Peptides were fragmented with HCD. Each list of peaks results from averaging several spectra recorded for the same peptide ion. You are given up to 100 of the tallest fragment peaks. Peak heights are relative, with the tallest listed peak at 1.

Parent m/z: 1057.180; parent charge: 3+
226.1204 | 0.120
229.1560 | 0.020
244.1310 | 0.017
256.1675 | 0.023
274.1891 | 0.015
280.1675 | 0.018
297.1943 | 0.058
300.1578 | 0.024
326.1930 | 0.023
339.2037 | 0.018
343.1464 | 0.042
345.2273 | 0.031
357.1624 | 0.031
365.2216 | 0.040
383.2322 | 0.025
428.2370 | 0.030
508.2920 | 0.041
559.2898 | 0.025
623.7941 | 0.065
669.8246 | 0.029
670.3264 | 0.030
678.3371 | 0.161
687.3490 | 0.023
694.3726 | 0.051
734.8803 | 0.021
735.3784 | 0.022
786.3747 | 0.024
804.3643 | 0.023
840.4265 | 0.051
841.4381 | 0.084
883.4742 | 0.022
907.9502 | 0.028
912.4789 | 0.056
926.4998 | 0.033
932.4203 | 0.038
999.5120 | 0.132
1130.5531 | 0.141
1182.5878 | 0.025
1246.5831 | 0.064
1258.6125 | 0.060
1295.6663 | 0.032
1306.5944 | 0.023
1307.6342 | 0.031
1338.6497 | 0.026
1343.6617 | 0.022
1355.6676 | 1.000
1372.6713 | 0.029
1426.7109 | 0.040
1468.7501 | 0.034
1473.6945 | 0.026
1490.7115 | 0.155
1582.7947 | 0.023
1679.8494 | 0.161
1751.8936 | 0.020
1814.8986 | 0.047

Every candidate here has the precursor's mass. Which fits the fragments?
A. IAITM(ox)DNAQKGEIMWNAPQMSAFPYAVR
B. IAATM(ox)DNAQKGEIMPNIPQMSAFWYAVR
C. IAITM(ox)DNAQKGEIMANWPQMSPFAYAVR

Answer: B
Count the b and y ions that match: 4 for A, 24 for B and 4 for C.

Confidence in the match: 99%
Matched peaks: [(226.1204, "int PQ"), (244.1310, "int AAT"), (256.1675, "b3+"), (274.1891, "y2+"), (300.1578, "int GEI"), (339.2037, "b4-H2O+"), (343.1464, "int MPN"), (345.2273, "y3+"), (357.1624, "int PQM"), (508.2920, "y4+"), (623.7941, "b12++"), (669.8246, "y11-NH3++"), (670.3264, "y11-NH3++ isotope"), (678.3371, "y11++"), (694.3726, "y5+"), (734.8803, "y12++"), (735.3784, "y12++ isotope"), (804.3643, "b8+"), (840.4265, "y14++"), (841.4381, "y6+"), (907.9502, "b17++"), (912.4789, "y7+"), (932.4203, "b9+"), (999.5120, "y8+"), (1130.5531, "y9+"), (1182.5878, "b12-CH4SO+"), (1246.5831, "b12+"), (1258.6125, "y10+"), (1295.6663, "b13-CH4SO+"), (1338.6497, "y11-NH3+"), (1355.6676, "y11+"), (1426.7109, "b14-CH4SO+"), (1468.7501, "y12+"), (1473.6945, "b14-NH3+"), (1490.7115, "b14+"), (1582.7947, "y13+"), (1679.8494, "y14+"), (1814.8986, "b17+")]